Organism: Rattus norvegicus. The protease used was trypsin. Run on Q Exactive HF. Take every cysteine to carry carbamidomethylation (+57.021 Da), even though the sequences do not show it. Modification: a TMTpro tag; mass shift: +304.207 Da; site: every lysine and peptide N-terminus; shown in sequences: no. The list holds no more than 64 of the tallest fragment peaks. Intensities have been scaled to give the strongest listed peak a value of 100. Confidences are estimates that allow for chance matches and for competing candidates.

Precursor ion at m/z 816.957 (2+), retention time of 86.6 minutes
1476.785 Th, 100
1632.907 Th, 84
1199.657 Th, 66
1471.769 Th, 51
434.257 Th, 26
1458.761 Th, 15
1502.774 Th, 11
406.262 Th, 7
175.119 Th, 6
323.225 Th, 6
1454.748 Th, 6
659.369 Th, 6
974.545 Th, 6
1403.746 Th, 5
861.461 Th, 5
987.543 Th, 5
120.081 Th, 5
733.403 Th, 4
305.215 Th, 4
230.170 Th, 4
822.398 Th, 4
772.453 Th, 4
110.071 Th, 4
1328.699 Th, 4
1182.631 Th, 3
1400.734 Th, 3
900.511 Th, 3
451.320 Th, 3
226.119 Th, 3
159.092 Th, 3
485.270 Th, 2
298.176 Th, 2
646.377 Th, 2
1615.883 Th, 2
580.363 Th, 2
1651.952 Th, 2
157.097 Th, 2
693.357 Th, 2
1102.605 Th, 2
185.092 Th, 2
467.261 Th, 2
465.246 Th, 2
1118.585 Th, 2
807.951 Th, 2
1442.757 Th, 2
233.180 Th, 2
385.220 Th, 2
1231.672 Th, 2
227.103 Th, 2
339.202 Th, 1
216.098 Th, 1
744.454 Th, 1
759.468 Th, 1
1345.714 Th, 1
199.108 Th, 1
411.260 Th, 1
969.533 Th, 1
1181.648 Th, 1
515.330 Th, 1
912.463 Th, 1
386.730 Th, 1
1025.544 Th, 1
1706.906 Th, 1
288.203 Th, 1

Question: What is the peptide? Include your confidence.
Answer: EPQLQSMLNLR (high)

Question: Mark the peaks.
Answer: y1 = 175.119, y2 = 288.203, y4 = 515.330, y5 = 646.377, y6 = 733.403, y7 = 861.461, y8 = 974.545, y9 = 1102.605, y10 = 1199.657, b1 = 434.257, b3 = 659.369, b4 = 772.453, b5 = 900.511, b6 = 987.543, b7 = 1118.585, b8 = 1231.672, b9 = 1345.714, y3-NH3 = 385.220, y10-H2O = 1181.648, y10-NH3 = 1182.631, b6-H2O = 969.533, a1 = 406.262, a4 = 744.454, prec-H2O(2+) = 807.951, prec = 1632.907, int PQL = 339.202, int PQLQ = 467.261, intact tag = 305.215

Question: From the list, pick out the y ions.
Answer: y1, y2, y4, y5, y6, y7, y8, y9 and y10.